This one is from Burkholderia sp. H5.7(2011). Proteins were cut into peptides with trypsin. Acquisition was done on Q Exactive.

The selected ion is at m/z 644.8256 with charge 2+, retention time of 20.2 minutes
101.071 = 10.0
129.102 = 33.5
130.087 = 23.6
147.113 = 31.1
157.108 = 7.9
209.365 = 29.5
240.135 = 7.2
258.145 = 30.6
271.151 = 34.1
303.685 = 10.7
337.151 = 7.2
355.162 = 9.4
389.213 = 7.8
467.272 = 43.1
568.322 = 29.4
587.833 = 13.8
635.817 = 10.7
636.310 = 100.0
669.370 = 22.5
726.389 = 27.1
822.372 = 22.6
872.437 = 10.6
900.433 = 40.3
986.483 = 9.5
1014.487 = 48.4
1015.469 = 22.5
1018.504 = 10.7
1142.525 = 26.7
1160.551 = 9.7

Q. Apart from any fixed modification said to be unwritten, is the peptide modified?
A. Yes, the peptide is modified: propionamide on C8.

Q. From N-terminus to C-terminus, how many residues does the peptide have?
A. 11 residues.

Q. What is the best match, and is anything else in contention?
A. RNPVTTGC(+71.04)NQK (90%)

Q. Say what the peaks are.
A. y1 (147.113); y3 (389.213); y7 (822.372); y9 (1018.504); b2 (271.151); b4 (467.272); b5 (568.322); b6 (669.370); b7 (726.389); b8 (900.433); b9 (1014.487); b10 (1142.525); y1-18 (129.102); y1-17 (130.087); y2-17 (258.145); a8 (872.437); a9 (986.483); precursor-18^2 (635.817); precursor-17^2 (636.310); Q immonium (101.071)

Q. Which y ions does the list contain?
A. y1, y3, y7 and y9.

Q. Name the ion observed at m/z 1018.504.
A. m/z 1018.504 represents y9, namely the last 9 residues (PVTTGCNQK), charge 1+.

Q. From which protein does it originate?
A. Membrane protein (VL15_26790, A0A0J5WMJ2, Burkholderia cepacia), residues 180 to 190 (other genes whose proteins hold it: 6).

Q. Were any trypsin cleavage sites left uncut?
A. The count is 1, after R1.